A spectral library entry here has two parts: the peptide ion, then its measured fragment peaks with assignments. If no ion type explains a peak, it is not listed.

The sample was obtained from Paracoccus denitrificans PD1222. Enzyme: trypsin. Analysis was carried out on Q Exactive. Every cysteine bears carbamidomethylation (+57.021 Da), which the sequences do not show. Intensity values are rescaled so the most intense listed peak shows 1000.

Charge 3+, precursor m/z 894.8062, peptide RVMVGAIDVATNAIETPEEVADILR
mass=201.124, height=146 [internal-ID-CO]
mass=216.098, height=155 [internal-TN]
mass=229.119, height=141 [internal-ID]
mass=243.134, height=59 [internal-IE]
mass=287.135, height=119 [internal-ATN]
mass=288.203, height=356 [y2]
mass=358.173, height=49 [internal-ATNA]
mass=401.289, height=133 [y3]
mass=421.732, height=72 [b8++]
mass=471.265, height=128 [b9++]
mass=506.785, height=182 [b10++]
mass=516.318, height=48 [y4]
mass=521.284, height=72 [y9++]
mass=548.301, height=69 [b11-H2O++]
mass=557.303, height=61 [b11++]
mass=587.353, height=51 [y5]
mass=605.326, height=55 [b12-H2O++]
mass=614.333, height=178 [b6]
mass=640.843, height=53 [b13-H2O++]
mass=649.852, height=427 [b13++]
mass=650.352, height=438 [b13++ iso1]
mass=686.417, height=105 [y6]
mass=727.426, height=148 [b7]
mass=761.904, height=54 [b15-H2O++]
mass=815.462, height=131 [y7]
mass=842.459, height=353 [b8]
mass=941.529, height=199 [b9]
mass=1012.566, height=241 [b10]
mass=1041.558, height=1000 [y9]
mass=1061.553, height=71 [y20-H2O++]
mass=1113.607, height=66 [b11]
mass=1142.607, height=412 [y10]
mass=1227.651, height=116 [b12]
mass=1253.638, height=132 [y11-H2O]
mass=1271.648, height=651 [y11]
mass=1298.693, height=196 [b13]
mass=1384.746, height=206 [y12]
mass=1569.806, height=47 [y14]
mass=1641.864, height=68 [b16]
Probability correct: 99%

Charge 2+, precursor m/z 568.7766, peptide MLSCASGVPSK
mass=84.082, height=92 [imm K-NH3]
mass=86.097, height=460 [imm L/I]
mass=104.053, height=352 [imm M]
mass=129.103, height=269 [y1-H2O]
mass=130.086, height=66 [y1-NH3]
mass=147.113, height=282 [y1]
mass=217.137, height=1000 [a2]
mass=245.132, height=246 [b2]
mass=248.070, height=62 [internal-SC]
mass=331.198, height=740 [y3]
mass=487.287, height=59 [y5]
mass=574.322, height=173 [y6]
mass=645.355, height=95 [y7]
mass=805.390, height=96 [y8]
mass=892.416, height=314 [y9]
Probability correct: 99%

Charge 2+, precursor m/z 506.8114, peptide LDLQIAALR
mass=84.045, height=47 [imm Q-NH3]
mass=86.097, height=1000 [imm L/I]
mass=101.072, height=104 [imm Q]
mass=112.087, height=24 [imm R-NH3]
mass=115.087, height=15 [internal-AA-CO]
mass=143.082, height=12 [internal-AA]
mass=158.092, height=12 [y1-NH3]
mass=175.119, height=193 [y1]
mass=201.123, height=92 [a2]
mass=229.118, height=160 [b2]
mass=242.151, height=108 [internal-LQ]
mass=256.165, height=13 [internal-IAA]
mass=359.237, height=48 [y3]
mass=430.278, height=196 [y4]
mass=543.362, height=224 [y5]
mass=654.400, height=24 [y6-NH3]
mass=671.421, height=119 [y6]
mass=784.505, height=89 [y7]
mass=899.533, height=36 [y8]
Probability correct: 99%